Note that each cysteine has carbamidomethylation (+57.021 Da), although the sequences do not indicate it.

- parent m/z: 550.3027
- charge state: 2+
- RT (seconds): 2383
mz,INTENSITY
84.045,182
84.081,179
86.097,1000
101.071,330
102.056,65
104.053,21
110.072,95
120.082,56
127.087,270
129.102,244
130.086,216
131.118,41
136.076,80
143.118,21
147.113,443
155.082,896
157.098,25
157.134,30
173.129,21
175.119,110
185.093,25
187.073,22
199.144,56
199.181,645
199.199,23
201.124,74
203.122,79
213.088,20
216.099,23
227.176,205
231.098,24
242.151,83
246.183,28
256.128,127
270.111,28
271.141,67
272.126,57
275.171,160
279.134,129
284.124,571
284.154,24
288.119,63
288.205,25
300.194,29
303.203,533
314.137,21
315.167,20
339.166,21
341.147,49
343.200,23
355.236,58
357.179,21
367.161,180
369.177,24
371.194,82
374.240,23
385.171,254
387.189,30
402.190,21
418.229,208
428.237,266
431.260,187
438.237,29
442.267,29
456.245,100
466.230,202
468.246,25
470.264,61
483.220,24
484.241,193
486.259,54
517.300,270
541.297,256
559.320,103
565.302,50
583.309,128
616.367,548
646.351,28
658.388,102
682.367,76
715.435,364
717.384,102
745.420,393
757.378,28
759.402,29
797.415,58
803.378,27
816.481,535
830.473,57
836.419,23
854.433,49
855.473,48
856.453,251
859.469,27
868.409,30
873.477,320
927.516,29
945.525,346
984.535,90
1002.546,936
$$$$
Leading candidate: PGETVVVDGVK
Estimated confidence: 99%
Formula: C48H82N12O17
Monoisotopic mass: 1098.5921 Da
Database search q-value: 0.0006
Measured neutral mass: 1098.591 Da
Peaks accounted for: 84.045 is immonium E-H2O | 84.081 is immonium K-NH3 | 102.056 is immonium E | 127.087 is a2 | 129.102 is y1-H2O | 130.086 is y1-NH3 | 147.113 is y1 | 155.082 is b2 | 157.098 is GV internal | 173.129 is TV-CO internal | 187.073 is GE internal | 199.144 is VV internal | 201.124 is TV internal | 213.088 is ET-H2O internal | 231.098 is ET internal | 246.183 is y2 | 256.128 is a3 | 270.111 is GET-H2O internal | 272.126 is VDG internal | 284.124 is b3 | 288.119 is GET internal | 300.194 is TVV internal | 303.203 is y3 | 357.179 is a4 | 367.161 is b4-H2O | 371.194 is VVDG internal | 385.171 is b4 | 387.189 is GETV internal | 418.229 is y4 | 456.245 is a5 | 466.230 is b5-H2O | 484.241 is b5 | 517.300 is y5 | 541.297 is precursor-H2O++ | 565.302 is b6-H2O | 583.309 is b6 | 616.367 is y6 | 715.435 is y7 | 816.481 is y8 | 836.419 is b9-H2O | 854.433 is b9 | 927.516 is y9-H2O | 945.525 is y9 | 984.535 is y10-H2O | 1002.546 is y10

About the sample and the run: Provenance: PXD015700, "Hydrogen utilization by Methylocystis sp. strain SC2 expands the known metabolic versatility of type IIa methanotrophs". Origin (species): Methylocystis hydrogenophila. Sample conditions: strain: SC2; material: cells. Digest: trypsin. The mass spectrometer was Q Exactive.